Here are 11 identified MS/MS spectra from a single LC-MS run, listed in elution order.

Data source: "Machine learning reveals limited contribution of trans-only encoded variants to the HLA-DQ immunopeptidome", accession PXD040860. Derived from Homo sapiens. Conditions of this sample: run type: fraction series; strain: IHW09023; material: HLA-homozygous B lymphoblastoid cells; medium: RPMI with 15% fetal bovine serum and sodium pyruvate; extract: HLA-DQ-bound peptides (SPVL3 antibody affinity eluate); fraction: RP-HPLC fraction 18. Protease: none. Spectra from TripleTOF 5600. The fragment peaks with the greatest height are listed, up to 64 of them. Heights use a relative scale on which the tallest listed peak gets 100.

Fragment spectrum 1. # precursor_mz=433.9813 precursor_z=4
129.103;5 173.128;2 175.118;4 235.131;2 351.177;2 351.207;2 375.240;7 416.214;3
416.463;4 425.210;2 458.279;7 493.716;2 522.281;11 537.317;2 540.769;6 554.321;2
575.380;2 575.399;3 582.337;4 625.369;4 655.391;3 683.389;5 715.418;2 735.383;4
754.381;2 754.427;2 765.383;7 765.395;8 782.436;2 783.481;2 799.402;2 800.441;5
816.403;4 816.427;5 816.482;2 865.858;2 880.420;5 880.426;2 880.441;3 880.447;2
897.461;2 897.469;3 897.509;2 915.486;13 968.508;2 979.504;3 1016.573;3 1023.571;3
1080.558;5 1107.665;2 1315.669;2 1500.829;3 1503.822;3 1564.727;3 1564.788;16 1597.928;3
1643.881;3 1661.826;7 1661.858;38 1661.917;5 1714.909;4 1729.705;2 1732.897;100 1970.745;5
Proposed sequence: APNRTITVDDKM[Oxidation]SLR [confident]
Assignments:
129.103;5(none) 173.128;2(none) 175.118;4(y1+) 235.131;2(none) 351.177;2(none) 351.207;2(none) 375.240;7(y3+) 416.214;3(none)
416.463;4(none) 425.210;2(none) 458.279;7(y4-CH4SO+) 493.716;2(none) 522.281;11(y4+) 537.317;2(none) 540.769;6(y9++) 554.321;2(none)
575.380;2(none) 575.399;3(none) 582.337;4(int(PNRTI)) 625.369;4(none) 655.391;3(none) 683.389;5(int(PNRTIT)) 715.418;2(none) 735.383;4(none)
754.381;2(none) 754.427;2(b7+) 765.383;7(none) 765.395;8(y6+) 782.436;2(none) 783.481;2(none) 799.402;2(none) 800.441;5(none)
816.403;4(none) 816.427;5(y7-CH4SO+) 816.482;2(none) 865.858;2(none) 880.420;5(y7+) 880.426;2(none) 880.441;3(none) 880.447;2(none)
897.461;2(none) 897.469;3(none) 897.509;2(none) 915.486;13(y8-CH4SO+) 968.508;2(b9+) 979.504;3(y8+) 1016.573;3(none) 1023.571;3(none)
1080.558;5(y9+) 1107.665;2(none) 1315.669;2(none) 1500.829;3(y13-CH4SO+) 1503.822;3(none) 1564.727;3(none) 1564.788;16(y13+) 1597.928;3(none)
1643.881;3(y14-H2O+) 1661.826;7(none) 1661.858;38(y14+) 1661.917;5(none) 1714.909;4(none) 1729.705;2(none) 1732.897;100(prec+) 1970.745;5(none)

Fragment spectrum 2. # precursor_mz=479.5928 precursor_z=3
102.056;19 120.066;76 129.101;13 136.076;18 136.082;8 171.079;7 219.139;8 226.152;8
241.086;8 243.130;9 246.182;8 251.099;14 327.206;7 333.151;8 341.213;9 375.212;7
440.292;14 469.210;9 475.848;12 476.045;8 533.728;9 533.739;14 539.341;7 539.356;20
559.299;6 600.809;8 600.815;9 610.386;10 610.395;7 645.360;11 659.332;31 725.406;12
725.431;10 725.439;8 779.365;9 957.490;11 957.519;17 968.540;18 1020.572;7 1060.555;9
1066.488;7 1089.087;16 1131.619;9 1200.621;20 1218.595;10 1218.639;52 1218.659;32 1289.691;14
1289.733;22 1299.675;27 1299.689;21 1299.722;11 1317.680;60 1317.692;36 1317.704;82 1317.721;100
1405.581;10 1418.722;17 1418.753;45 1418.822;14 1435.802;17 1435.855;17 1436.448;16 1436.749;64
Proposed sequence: TPKIVADKDYSVT [confident]
Assignments:
102.056;19(y1-H2O+) 120.066;76(y1+) 129.101;13(none) 136.076;18(immonium Y) 136.082;8(none) 171.079;7(none) 219.139;8(y2+) 226.152;8(none)
241.086;8(none) 243.130;9(none) 246.182;8(none) 251.099;14(none) 327.206;7(b3+) 333.151;8(none) 341.213;9(none) 375.212;7(none)
440.292;14(b4+) 469.210;9(none) 475.848;12(none) 476.045;8(none) 533.728;9(none) 533.739;14(none) 539.341;7(none) 539.356;20(b5+)
559.299;6(none) 600.809;8(none) 600.815;9(b11-H2O++) 610.386;10(none) 610.395;7(b6+) 645.360;11(none) 659.332;31(none) 725.406;12(none)
725.431;10(b7+) 725.439;8(none) 779.365;9(none) 957.490;11(none) 957.519;17(none) 968.540;18(b9+) 1020.572;7(none) 1060.555;9(none)
1066.488;7(none) 1089.087;16(none) 1131.619;9(b10+) 1200.621;20(b11-H2O+) 1218.595;10(none) 1218.639;52(b11+) 1218.659;32(none) 1289.691;14(none)
1289.733;22(none) 1299.675;27(none) 1299.689;21(b12-H2O+) 1299.722;11(none) 1317.680;60(none) 1317.692;36(none) 1317.704;82(b12+) 1317.721;100(none)
1405.581;10(none) 1418.722;17(none) 1418.753;45(none) 1418.822;14(none) 1435.802;17(none) 1435.855;17(none) 1436.448;16(none) 1436.749;64(none)

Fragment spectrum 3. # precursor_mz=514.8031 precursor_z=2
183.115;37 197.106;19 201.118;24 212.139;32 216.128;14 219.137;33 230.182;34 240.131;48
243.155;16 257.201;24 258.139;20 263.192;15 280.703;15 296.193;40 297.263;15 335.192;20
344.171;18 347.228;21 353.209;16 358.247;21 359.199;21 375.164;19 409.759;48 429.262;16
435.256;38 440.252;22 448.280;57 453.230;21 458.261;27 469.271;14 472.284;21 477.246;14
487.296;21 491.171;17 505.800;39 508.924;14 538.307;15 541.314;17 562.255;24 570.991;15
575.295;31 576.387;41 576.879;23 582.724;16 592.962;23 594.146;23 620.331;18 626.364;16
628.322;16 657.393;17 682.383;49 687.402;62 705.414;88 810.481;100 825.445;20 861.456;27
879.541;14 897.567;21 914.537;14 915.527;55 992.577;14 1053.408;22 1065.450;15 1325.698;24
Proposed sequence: [Gln->pyro-Glu]-QVIEKTKSL [confident]
Assignments:
183.115;37(a2+) 197.106;19(none) 201.118;24(y2-H2O+) 212.139;32(none) 216.128;14(y4-NH3++) 219.137;33(y2+) 230.182;34(none) 240.131;48(none)
243.155;16(none) 257.201;24(none) 258.139;20(none) 263.192;15(none) 280.703;15(none) 296.193;40(a3+) 297.263;15(none) 335.192;20(none)
344.171;18(none) 347.228;21(y3+) 353.209;16(y6++) 358.247;21(int(KTK)) 359.199;21(int(EKT)) 375.164;19(none) 409.759;48(y7++) 429.262;16(none)
435.256;38(none) 440.252;22(b8-H2O++) 448.280;57(y4+) 453.230;21(b4+) 458.261;27(none) 469.271;14(none) 472.284;21(int(IEKT)) 477.246;14(none)
487.296;21(int(EKTK)) 491.171;17(none) 505.800;39(prec-H2O++) 508.924;14(none) 538.307;15(none) 541.314;17(none) 562.255;24(none) 570.991;15(none)
575.295;31(none) 576.387;41(y5+) 576.879;23(none) 582.724;16(none) 592.962;23(none) 594.146;23(none) 620.331;18(none) 626.364;16(none)
628.322;16(none) 657.393;17(none) 682.383;49(b6+) 687.402;62(y6-H2O+) 705.414;88(y6+) 810.481;100(b7+) 825.445;20(none) 861.456;27(none)
879.541;14(none) 897.567;21(none) 914.537;14(none) 915.527;55(none) 992.577;14(none) 1053.408;22(none) 1065.450;15(none) 1325.698;24(none)

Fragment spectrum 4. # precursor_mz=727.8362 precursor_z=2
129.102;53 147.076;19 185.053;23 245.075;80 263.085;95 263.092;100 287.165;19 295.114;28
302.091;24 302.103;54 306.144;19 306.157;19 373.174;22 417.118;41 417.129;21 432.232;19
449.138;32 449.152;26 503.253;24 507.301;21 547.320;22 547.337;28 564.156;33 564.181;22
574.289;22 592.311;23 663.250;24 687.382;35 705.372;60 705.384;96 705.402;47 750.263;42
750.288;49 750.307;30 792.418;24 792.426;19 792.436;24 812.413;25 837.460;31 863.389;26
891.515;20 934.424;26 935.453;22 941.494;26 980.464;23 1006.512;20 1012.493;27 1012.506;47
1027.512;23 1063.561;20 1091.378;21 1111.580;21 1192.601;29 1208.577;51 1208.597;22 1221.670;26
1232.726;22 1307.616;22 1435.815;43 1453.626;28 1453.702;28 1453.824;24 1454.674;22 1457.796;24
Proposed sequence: ASKYAALSVDGEDE [confident]
Assignments:
129.102;53(none) 147.076;19(none) 185.053;23(none) 245.075;80(y2-H2O+) 263.085;95(y2+) 263.092;100(none) 287.165;19(b3+) 295.114;28(none)
302.091;24(none) 302.103;54(int(DGE)) 306.144;19(int(YAA)) 306.157;19(none) 373.174;22(none) 417.118;41(none) 417.129;21(int(DGED)) 432.232;19(b4-H2O+)
449.138;32(none) 449.152;26(y4+) 503.253;24(b5-H2O+) 507.301;21(none) 547.320;22(none) 547.337;28(none) 564.156;33(none) 564.181;22(y5+)
574.289;22(b6-H2O+) 592.311;23(b6+) 663.250;24(y6+) 687.382;35(b7-H2O+) 705.372;60(none) 705.384;96(none) 705.402;47(b7+) 750.263;42(none)
750.288;49(y7+) 750.307;30(none) 792.418;24(none) 792.426;19(b8+) 792.436;24(none) 812.413;25(none) 837.460;31(none) 863.389;26(y8+)
891.515;20(b9+) 934.424;26(y9+) 935.453;22(none) 941.494;26(none) 980.464;23(none) 1006.512;20(b10+) 1012.493;27(none) 1012.506;47(none)
1027.512;23(none) 1063.561;20(b11+) 1091.378;21(none) 1111.580;21(none) 1192.601;29(b12+) 1208.577;51(none) 1208.597;22(none) 1221.670;26(none)
1232.726;22(none) 1307.616;22(b13+) 1435.815;43(none) 1453.626;28(none) 1453.702;28(none) 1453.824;24(none) 1454.674;22(prec+) 1457.796;24(none)

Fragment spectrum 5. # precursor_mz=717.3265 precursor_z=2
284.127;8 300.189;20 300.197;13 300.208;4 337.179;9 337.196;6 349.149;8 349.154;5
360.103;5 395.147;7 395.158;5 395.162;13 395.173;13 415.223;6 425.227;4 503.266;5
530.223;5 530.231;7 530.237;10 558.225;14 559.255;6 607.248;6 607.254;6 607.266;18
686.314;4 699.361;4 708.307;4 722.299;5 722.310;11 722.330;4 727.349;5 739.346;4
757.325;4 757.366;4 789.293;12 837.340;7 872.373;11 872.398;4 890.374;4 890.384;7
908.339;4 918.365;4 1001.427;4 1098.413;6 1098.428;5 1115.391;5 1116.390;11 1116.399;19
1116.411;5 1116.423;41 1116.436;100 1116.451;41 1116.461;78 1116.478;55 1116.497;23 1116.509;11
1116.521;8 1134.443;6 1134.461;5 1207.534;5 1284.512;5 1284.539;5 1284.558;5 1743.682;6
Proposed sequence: EPADYKADEDPAL [fairly confident]
Assignments:
284.127;8(none) 300.189;20(y3+) 300.197;13(none) 300.208;4(none) 337.179;9(none) 337.196;6(none) 349.149;8(none) 349.154;5(none)
360.103;5(none) 395.147;7(none) 395.158;5(b4-H2O+) 395.162;13(none) 395.173;13(none) 415.223;6(y4+) 425.227;4(none) 503.266;5(none)
530.223;5(none) 530.231;7(none) 530.237;10(none) 558.225;14(b5-H2O+) 559.255;6(none) 607.248;6(none) 607.254;6(b11-H2O++) 607.266;18(none)
686.314;4(b6-H2O+) 699.361;4(none) 708.307;4(prec-H2O++) 722.299;5(none) 722.310;11(none) 722.330;4(none) 727.349;5(none) 739.346;4(none)
757.325;4(none) 757.366;4(b7-H2O+) 789.293;12(none) 837.340;7(none) 872.373;11(b8-H2O+) 872.398;4(none) 890.374;4(none) 890.384;7(b8+)
908.339;4(none) 918.365;4(none) 1001.427;4(b9-H2O+) 1098.413;6(none) 1098.428;5(none) 1115.391;5(none) 1116.390;11(none) 1116.399;19(none)
1116.411;5(none) 1116.423;41(none) 1116.436;100(none) 1116.451;41(b10-H2O+) 1116.461;78(none) 1116.478;55(none) 1116.497;23(none) 1116.509;11(none)
1116.521;8(none) 1134.443;6(none) 1134.461;5(b10+) 1207.534;5(y11+) 1284.512;5(none) 1284.539;5(b12-H2O+) 1284.558;5(none) 1743.682;6(none)

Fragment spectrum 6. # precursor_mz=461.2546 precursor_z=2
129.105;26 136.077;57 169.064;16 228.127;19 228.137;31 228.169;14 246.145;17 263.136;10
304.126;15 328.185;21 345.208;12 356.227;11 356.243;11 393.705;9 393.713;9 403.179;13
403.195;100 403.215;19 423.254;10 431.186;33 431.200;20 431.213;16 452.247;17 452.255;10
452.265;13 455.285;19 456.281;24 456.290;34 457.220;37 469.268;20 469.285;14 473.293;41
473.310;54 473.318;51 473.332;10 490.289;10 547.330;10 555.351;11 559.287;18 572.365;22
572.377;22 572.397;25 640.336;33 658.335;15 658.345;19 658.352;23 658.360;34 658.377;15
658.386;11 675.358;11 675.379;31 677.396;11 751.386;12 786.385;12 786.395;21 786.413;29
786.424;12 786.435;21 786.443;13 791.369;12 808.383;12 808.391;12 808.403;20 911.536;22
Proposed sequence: EGYVKVQV [confident]
Assignments:
129.105;26(none) 136.077;57(immonium Y) 169.064;16(b2-H2O+) 228.127;19(none) 228.137;31(y2-H2O+) 228.169;14(none) 246.145;17(y2+) 263.136;10(none)
304.126;15(none) 328.185;21(y3-NH3+) 345.208;12(y3+) 356.227;11(int(KVQ)) 356.243;11(none) 393.705;9(none) 393.713;9(b7-H2O++) 403.179;13(none)
403.195;100(none) 403.215;19(none) 423.254;10(none) 431.186;33(b4-H2O+) 431.200;20(none) 431.213;16(none) 452.247;17(prec-H2O++) 452.255;10(none)
452.265;13(none) 455.285;19(none) 456.281;24(y4-NH3+) 456.290;34(none) 457.220;37(none) 469.268;20(none) 469.285;14(none) 473.293;41(none)
473.310;54(y4+) 473.318;51(none) 473.332;10(none) 490.289;10(none) 547.330;10(none) 555.351;11(y5-NH3+) 559.287;18(b5-H2O+) 572.365;22(none)
572.377;22(y5+) 572.397;25(none) 640.336;33(none) 658.335;15(none) 658.345;19(none) 658.352;23(b6-H2O+) 658.360;34(none) 658.377;15(none)
658.386;11(none) 675.358;11(none) 675.379;31(none) 677.396;11(none) 751.386;12(none) 786.385;12(none) 786.395;21(none) 786.413;29(b7-H2O+)
786.424;12(none) 786.435;21(none) 786.443;13(none) 791.369;12(none) 808.383;12(none) 808.391;12(none) 808.403;20(none) 911.536;22(none)

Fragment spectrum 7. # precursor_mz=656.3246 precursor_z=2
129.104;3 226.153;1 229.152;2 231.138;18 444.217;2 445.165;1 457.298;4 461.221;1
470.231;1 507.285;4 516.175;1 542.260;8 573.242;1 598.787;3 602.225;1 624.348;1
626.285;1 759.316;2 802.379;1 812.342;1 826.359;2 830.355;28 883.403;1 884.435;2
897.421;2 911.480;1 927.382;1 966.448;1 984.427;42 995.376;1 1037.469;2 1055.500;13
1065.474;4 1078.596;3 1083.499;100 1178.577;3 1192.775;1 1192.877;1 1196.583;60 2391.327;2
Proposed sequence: KEGEEADAPGVIP [confident]
Assignments:
129.104;3(none) 226.153;1(none) 229.152;2(y2+) 231.138;18(none) 444.217;2(b4+) 445.165;1(none) 457.298;4(none) 461.221;1(none)
470.231;1(none) 507.285;4(none) 516.175;1(none) 542.260;8(b11++) 573.242;1(b5+) 598.787;3(b12++) 602.225;1(none) 624.348;1(none)
626.285;1(b6-H2O+) 759.316;2(b7+) 802.379;1(none) 812.342;1(b8-H2O+) 826.359;2(none) 830.355;28(b8+) 883.403;1(none) 884.435;2(none)
897.421;2(none) 911.480;1(none) 927.382;1(b9+) 966.448;1(b10-H2O+) 984.427;42(b10+) 995.376;1(none) 1037.469;2(none) 1055.500;13(a11+)
1065.474;4(b11-H2O+) 1078.596;3(none) 1083.499;100(b11+) 1178.577;3(b12-H2O+) 1192.775;1(none) 1192.877;1(none) 1196.583;60(b12+) 2391.327;2(none)

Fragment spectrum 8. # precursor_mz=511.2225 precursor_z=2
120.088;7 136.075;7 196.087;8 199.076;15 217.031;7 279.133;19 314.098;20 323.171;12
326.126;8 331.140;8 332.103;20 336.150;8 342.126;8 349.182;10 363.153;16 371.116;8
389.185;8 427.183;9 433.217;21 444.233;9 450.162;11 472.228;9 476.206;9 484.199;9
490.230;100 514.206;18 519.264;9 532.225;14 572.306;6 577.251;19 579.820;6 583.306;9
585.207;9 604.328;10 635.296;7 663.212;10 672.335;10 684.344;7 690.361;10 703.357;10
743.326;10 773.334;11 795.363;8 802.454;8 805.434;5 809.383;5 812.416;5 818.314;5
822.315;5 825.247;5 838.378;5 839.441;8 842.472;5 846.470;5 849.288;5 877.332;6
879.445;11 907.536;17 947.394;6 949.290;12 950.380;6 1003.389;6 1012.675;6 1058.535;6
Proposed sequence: DSELSGPGPY [fairly confident]
Assignments:
120.088;7(none) 136.075;7(immonium Y) 196.087;8(none) 199.076;15(none) 217.031;7(none) 279.133;19(y2+) 314.098;20(b3-H2O+) 323.171;12(none)
326.126;8(none) 331.140;8(none) 332.103;20(b3+) 336.150;8(y3+) 342.126;8(none) 349.182;10(none) 363.153;16(none) 371.116;8(none)
389.185;8(none) 427.183;9(b4-H2O+) 433.217;21(y4+) 444.233;9(none) 450.162;11(none) 472.228;9(none) 476.206;9(none) 484.199;9(none)
490.230;100(y5+) 514.206;18(b5-H2O+) 519.264;9(none) 532.225;14(b5+) 572.306;6(none) 577.251;19(y6+) 579.820;6(none) 583.306;9(none)
585.207;9(none) 604.328;10(none) 635.296;7(none) 663.212;10(none) 672.335;10(y7-H2O+) 684.344;7(none) 690.361;10(y7+) 703.357;10(none)
743.326;10(b8+) 773.334;11(none) 795.363;8(none) 802.454;8(none) 805.434;5(none) 809.383;5(none) 812.416;5(none) 818.314;5(none)
822.315;5(none) 825.247;5(none) 838.378;5(none) 839.441;8(none) 842.472;5(none) 846.470;5(none) 849.288;5(none) 877.332;6(none)
879.445;11(none) 907.536;17(none) 947.394;6(none) 949.290;12(none) 950.380;6(none) 1003.389;6(none) 1012.675;6(none) 1058.535;6(none)

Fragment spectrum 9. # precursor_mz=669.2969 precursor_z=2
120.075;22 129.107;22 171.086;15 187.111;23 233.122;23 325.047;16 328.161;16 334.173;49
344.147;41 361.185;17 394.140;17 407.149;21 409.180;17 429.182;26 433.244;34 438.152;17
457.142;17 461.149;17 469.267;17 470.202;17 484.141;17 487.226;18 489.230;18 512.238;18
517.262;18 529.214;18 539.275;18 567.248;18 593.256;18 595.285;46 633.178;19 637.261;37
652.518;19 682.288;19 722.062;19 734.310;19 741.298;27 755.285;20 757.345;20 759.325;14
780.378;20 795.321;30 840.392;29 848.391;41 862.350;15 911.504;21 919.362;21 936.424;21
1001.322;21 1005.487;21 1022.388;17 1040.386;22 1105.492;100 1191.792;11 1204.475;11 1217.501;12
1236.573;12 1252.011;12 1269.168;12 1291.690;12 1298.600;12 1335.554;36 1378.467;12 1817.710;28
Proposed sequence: SVFVNGDEQEVD [confident]
Assignments:
120.075;22(none) 129.107;22(none) 171.086;15(none) 187.111;23(b2+) 233.122;23(y2+) 325.047;16(none) 328.161;16(none) 334.173;49(b3+)
344.147;41(y3-H2O+) 361.185;17(none) 394.140;17(none) 407.149;21(none) 409.180;17(none) 429.182;26(none) 433.244;34(b4+) 438.152;17(none)
457.142;17(none) 461.149;17(none) 469.267;17(none) 470.202;17(none) 484.141;17(none) 487.226;18(none) 489.230;18(none) 512.238;18(none)
517.262;18(none) 529.214;18(none) 539.275;18(none) 567.248;18(none) 593.256;18(none) 595.285;46(none) 633.178;19(none) 637.261;37(none)
652.518;19(none) 682.288;19(none) 722.062;19(none) 734.310;19(y6+) 741.298;27(none) 755.285;20(none) 757.345;20(none) 759.325;14(none)
780.378;20(none) 795.321;30(none) 840.392;29(none) 848.391;41(b8+) 862.350;15(none) 911.504;21(none) 919.362;21(none) 936.424;21(none)
1001.322;21(none) 1005.487;21(none) 1022.388;17(none) 1040.386;22(none) 1105.492;100(b10+) 1191.792;11(none) 1204.475;11(none) 1217.501;12(none)
1236.573;12(none) 1252.011;12(none) 1269.168;12(none) 1291.690;12(none) 1298.600;12(none) 1335.554;36(none) 1378.467;12(none) 1817.710;28(none)

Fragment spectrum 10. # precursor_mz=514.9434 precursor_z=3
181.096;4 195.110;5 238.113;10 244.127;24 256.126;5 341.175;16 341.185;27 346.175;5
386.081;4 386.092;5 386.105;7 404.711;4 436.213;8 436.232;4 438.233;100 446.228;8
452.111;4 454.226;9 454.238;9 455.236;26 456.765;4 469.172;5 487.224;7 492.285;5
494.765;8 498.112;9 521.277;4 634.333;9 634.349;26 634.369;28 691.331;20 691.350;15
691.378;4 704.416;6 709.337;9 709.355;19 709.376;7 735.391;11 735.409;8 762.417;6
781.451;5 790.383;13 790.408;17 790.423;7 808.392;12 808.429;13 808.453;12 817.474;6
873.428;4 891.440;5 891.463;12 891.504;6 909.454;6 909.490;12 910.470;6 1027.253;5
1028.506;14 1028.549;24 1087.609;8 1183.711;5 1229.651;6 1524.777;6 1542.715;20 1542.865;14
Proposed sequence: PTAPSPGTVTPVPPPQ [fairly confident]
Assignments:
181.096;4(b2-H2O+) 195.110;5(int(PP)) 238.113;10(int(APS-H2O)) 244.127;24(y2+) 256.126;5(int(APS)) 341.175;16(none) 341.185;27(y3+) 346.175;5(none)
386.081;4(none) 386.092;5(none) 386.105;7(none) 404.711;4(none) 436.213;8(b5-H2O+) 436.232;4(none) 438.233;100(y4+) 446.228;8(none)
452.111;4(none) 454.226;9(b5+) 454.238;9(none) 455.236;26(none) 456.765;4(none) 469.172;5(none) 487.224;7(none) 492.285;5(none)
494.765;8(none) 498.112;9(none) 521.277;4(none) 634.333;9(none) 634.349;26(y6+) 634.369;28(none) 691.331;20(none) 691.350;15(b8-H2O+)
691.378;4(none) 704.416;6(none) 709.337;9(none) 709.355;19(b8+) 709.376;7(none) 735.391;11(none) 735.409;8(y7+) 762.417;6(none)
781.451;5(none) 790.383;13(none) 790.408;17(b9-H2O+) 790.423;7(none) 808.392;12(none) 808.429;13(b9+) 808.453;12(none) 817.474;6(y8-NH3+)
873.428;4(none) 891.440;5(none) 891.463;12(b10-H2O+) 891.504;6(none) 909.454;6(b10+) 909.490;12(none) 910.470;6(b10+ M+1) 1027.253;5(none)
1028.506;14(none) 1028.549;24(none) 1087.609;8(b12-H2O+) 1183.711;5(none) 1229.651;6(none) 1524.777;6(none) 1542.715;20(none) 1542.865;14(none)

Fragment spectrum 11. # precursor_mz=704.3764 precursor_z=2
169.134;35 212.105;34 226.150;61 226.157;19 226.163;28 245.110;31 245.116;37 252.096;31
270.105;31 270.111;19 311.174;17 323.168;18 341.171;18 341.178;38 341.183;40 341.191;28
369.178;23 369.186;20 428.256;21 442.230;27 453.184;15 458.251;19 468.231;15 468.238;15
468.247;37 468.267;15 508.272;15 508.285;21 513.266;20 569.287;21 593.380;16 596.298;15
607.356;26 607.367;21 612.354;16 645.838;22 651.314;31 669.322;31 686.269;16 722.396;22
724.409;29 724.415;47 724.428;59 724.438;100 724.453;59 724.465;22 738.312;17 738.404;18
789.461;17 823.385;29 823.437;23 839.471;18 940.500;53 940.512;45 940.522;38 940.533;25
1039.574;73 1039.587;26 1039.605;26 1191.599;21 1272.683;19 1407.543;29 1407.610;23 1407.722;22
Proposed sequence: DGPVVTDPKAPNVV [confident]
Assignments:
169.134;35(none) 212.105;34(none) 226.150;61(none) 226.157;19(none) 226.163;28(none) 245.110;31(none) 245.116;37(none) 252.096;31(b3-H2O+)
270.105;31(none) 270.111;19(b3+) 311.174;17(int(PNV)) 323.168;18(none) 341.171;18(none) 341.178;38(none) 341.183;40(a4+) 341.191;28(none)
369.178;23(b4+) 369.186;20(none) 428.256;21(y4+) 442.230;27(int(TDPK)) 453.184;15(none) 458.251;19(none) 468.231;15(none) 468.238;15(none)
468.247;37(b5+) 468.267;15(none) 508.272;15(none) 508.285;21(int(PKAPN)) 513.266;20(none) 569.287;21(b6+) 593.380;16(none) 596.298;15(b12++)
607.356;26(int(PKAPNV)) 607.367;21(none) 612.354;16(none) 645.838;22(b13++) 651.314;31(none) 669.322;31(none) 686.269;16(none) 722.396;22(none)
724.409;29(none) 724.415;47(none) 724.428;59(none) 724.438;100(y7+) 724.453;59(none) 724.465;22(none) 738.312;17(none) 738.404;18(none)
789.461;17(none) 823.385;29(none) 823.437;23(none) 839.471;18(y8+) 940.500;53(none) 940.512;45(y9+) 940.522;38(none) 940.533;25(none)
1039.574;73(y10+) 1039.587;26(none) 1039.605;26(none) 1191.599;21(b12+) 1272.683;19(b13-H2O+) 1407.543;29(none) 1407.610;23(none) 1407.722;22(none)